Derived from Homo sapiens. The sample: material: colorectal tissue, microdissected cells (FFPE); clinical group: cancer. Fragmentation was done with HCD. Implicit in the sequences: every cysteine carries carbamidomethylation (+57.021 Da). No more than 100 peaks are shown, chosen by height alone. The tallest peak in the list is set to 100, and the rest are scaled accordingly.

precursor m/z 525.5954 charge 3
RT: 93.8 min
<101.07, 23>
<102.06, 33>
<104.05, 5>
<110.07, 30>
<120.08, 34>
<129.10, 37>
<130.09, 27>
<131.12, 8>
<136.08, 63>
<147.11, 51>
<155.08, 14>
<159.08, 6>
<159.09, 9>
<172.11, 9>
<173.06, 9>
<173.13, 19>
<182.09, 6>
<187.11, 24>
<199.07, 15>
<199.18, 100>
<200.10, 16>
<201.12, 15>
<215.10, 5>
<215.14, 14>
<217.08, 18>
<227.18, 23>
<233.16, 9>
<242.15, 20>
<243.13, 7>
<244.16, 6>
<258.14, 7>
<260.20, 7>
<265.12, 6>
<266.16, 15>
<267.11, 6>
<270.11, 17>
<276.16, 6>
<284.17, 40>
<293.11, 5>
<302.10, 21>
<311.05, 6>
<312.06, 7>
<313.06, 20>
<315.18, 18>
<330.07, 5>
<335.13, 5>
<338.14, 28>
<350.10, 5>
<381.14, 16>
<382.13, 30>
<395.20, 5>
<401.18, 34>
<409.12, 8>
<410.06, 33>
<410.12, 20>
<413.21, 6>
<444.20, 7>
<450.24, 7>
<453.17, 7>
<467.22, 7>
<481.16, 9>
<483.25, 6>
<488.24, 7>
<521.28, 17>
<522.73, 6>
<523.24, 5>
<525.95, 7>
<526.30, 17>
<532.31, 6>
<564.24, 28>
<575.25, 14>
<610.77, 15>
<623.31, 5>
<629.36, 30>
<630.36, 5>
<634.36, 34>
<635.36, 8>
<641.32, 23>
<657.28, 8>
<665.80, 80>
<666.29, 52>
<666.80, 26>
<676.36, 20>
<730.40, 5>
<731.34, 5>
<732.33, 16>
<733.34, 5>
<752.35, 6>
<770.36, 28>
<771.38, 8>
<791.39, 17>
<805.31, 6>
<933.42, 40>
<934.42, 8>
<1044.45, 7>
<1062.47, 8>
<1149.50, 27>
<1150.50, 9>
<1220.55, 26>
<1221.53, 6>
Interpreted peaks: y1 +K at 147.11, y2 +H at 284.17, y3 +E at 413.21, y5 +DL at 641.32, y6 +E at 770.36, y7 +Y at 933.42, y7 2+ at 467.22, y8 +E at 1062.47, y9 +S at 1149.50, y9 2+ at 575.25, y10 +A at 1220.55, y10 2+ at 610.77, y12 2+ +LQ at 731.34, b2 +IL at 227.18, y1-H2O at 129.10, y1-NH3 at 130.09, y2-H2O at 266.16, y3-H2O at 395.20, y5-H2O at 623.31, y6-H2O at 752.35, y8-H2O at 1044.45, y8-H2O 2+ at 522.73, y11-H2O 2+ at 665.80, a2 at 199.18, internal-AS at 159.08, internal-QA-CO at 172.11, internal-SE-H2O at 199.07, internal-QA at 200.10, internal-LE-CO at 215.14, internal-SE at 217.08, internal-LQ at 242.15, internal-LE at 243.13, internal-EY-CO at 265.12, internal-EH at 267.11, internal-EY at 293.11, imm Q at 101.07, imm E at 102.06, imm H at 110.07, imm Y at 136.08, y11-H2O 2+ iso1 at 666.29, y11-H2O 2+ iso2 at 666.80, y7 iso1 at 934.42
ID: ILQASEYEDLEHK
P(correct): 0.99
Mods: none
Chemical formula: C69H107N17O25
Monoisotopic mass: 1573.7624 Da
Error: +1.2 ppm
Intensity explained: 56%
Protein's organism: Homo sapiens
Measured neutral mass: 1573.764 Da
Residues whose order the peaks leave open: D9-L10